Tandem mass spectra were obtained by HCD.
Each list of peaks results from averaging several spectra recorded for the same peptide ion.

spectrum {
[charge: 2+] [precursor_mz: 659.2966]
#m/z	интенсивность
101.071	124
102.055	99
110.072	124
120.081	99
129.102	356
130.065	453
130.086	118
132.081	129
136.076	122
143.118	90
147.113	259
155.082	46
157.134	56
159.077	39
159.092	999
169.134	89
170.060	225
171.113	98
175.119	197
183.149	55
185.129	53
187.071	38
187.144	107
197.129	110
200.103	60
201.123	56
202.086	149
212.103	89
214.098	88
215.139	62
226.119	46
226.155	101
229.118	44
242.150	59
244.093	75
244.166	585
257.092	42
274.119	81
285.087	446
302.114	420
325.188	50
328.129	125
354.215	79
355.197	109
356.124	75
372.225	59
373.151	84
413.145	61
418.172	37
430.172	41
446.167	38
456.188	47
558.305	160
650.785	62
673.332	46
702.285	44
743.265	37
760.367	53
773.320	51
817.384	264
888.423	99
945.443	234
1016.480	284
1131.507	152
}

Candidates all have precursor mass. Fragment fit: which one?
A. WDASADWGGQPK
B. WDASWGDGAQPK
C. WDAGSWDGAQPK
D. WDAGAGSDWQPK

Option D. How many b and y ions does each candidate match? 8 for A, 8 for B, 10 for C and 14 for D.

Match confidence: 99%
Annotated peaks:
  147.113 y1 +K
  244.166 y2 +P
  372.225 y3 +Q
  558.305 y4 +W
  673.332 y5 +D
  760.367 y6 +S
  817.384 y7 +G
  888.423 y8 +A
  945.443 y9 +G
  1016.480 y10 +A
  1131.507 y11 +D
  302.114 b2 +WD
  373.151 b3 +A
  430.172 b4 +G
  129.102 y1-H2O
  130.086 y1-NH3
  226.155 y2-H2O
  354.215 y3-H2O
  355.197 y3-NH3
  274.119 a2
  650.785 prec-NH3++
  159.077 DA-CO internal
  187.071 DA internal
  200.103 AGA internal
  226.119 QP internal
  244.093 DAG internal
  446.167 GSDW internal
  101.071 immonium Q
  159.092 immonium W